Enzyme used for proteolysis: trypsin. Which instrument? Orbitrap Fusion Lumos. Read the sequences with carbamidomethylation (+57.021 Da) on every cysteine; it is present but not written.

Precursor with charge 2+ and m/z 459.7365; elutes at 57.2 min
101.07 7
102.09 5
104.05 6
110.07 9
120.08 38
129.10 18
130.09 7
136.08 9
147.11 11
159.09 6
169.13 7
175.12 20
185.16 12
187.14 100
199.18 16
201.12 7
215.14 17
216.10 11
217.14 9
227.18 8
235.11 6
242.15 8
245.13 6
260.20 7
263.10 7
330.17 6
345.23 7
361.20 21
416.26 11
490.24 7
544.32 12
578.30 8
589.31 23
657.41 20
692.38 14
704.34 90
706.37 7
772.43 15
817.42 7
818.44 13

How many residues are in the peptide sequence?
Number of residues: 7.

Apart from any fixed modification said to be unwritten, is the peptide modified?
No modification to report.

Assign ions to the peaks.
{"175.12": "y1", "361.20": "y2", "490.24": "y3", "589.31": "y4", "704.34": "y5", "817.42": "y6", "215.14": "b2", "330.17": "b3", "187.14": "a2", "159.09": "imm W"}

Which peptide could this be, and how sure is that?
TLDVEWR
Conf.: 99%
Next best: n/a

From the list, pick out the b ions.
b2 and b3.

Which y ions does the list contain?
y1, y2, y3, y4, y5 and y6.

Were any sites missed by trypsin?
No.